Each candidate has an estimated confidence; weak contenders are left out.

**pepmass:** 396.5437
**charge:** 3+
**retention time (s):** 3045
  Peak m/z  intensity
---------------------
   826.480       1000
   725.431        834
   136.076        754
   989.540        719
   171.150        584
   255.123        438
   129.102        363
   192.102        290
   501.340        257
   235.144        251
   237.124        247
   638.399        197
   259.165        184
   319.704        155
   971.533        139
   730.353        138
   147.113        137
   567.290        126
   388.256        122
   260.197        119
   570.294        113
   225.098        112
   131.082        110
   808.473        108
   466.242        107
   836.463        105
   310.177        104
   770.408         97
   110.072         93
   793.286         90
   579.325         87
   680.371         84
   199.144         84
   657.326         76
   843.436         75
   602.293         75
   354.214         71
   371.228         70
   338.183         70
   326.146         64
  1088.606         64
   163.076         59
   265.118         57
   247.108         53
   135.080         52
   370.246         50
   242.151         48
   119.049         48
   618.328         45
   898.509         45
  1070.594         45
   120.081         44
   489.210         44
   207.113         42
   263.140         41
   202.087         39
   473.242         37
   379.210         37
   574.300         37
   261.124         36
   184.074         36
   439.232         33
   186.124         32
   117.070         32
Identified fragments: y1 +K at 147.113; y2 +Y at 310.177; y3 +Y at 473.242; y3++ at 237.124; y4 +P at 570.294; y5 +S at 657.326; y6 +L at 770.408; y7 +K at 898.509; b6 at 618.328; y1-H2O at 129.102; a2 at 131.082; Y immonium at 136.076
ID: SAMKLSPYYK - 99%
Formula: C55H86N12O15S
Precursor mass error: +3.1 ppm
Backbone bonds with an ion: 7 of 9
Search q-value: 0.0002
Protein: Cytoplasmic dynein 1 heavy chain 1 (DYNC1H1, Q14204)
Position in protein: 1505-1514
Precursor neutral mass: 1186.609 Da
Stretches of unproven order: S1-M3
Probable co-eluting peptide: VVYTSHLQLK (3+, m/z 396.56): b2 at 199.144; y2 at 260.197; y3 at 388.256; y4 at 501.340; y5 at 638.399; y6 at 725.431; y7 at 826.480; y8 at 989.540; y9 at 1088.606

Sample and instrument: Taxon: Homo sapiens. Sample conditions: material: primary tumor tissue (colon); clinical group: gastrointestinal stromal tumor; extract: HLA class I peptides (W6/32 immunoprecipitation). The peptides under study were measured in the absence of a protease digestion step. The data come from Orbitrap Ascend.